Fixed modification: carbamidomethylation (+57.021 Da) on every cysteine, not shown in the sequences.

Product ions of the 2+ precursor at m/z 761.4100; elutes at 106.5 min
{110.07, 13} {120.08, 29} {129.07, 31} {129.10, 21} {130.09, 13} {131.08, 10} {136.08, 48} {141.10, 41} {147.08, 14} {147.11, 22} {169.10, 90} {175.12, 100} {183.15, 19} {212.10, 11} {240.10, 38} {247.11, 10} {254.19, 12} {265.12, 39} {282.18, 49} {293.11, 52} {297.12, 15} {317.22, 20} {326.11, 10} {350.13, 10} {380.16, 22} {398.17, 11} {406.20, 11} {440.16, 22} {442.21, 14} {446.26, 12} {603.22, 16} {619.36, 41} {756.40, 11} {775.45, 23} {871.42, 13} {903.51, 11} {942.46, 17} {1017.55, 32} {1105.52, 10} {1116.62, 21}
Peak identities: 175.12 y1 +R | 619.36 y5 | 775.45 y7 +GV | 903.51 y8 +Q | 1017.55 y9 +N | 1116.62 y10 +V | 293.11 b2 +EY | 406.20 b3 +I | 265.12 a2 | 136.08 imm(Y)
Possible sequences: {"EYIVNQGVPLYAR": "99%"}
Formula: C70H108N18O20; Theoretical neutral mass: 1520.7987 Da; Error: +4.4 ppm; Bonds covered: 7 of 12; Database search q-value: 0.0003; Source protein: Kynurenine 3-monooxygenase (kmo-1, Q21795); Protein positions: 66-78; Organism: Caenorhabditis elegans; Measured neutral mass: 1520.805 Da; Residues the ladder does not order: E1-Y2, G7-V8, P9-A12

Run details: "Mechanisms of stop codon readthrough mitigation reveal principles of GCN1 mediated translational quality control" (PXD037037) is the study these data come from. The study's record names Caenorhabditis elegans and Homo sapiens. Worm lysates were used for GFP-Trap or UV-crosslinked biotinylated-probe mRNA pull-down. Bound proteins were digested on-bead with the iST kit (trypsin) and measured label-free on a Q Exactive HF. Enzyme used for proteolysis: trypsin. Fragmentation: HCD; instrument: Q Exactive HF.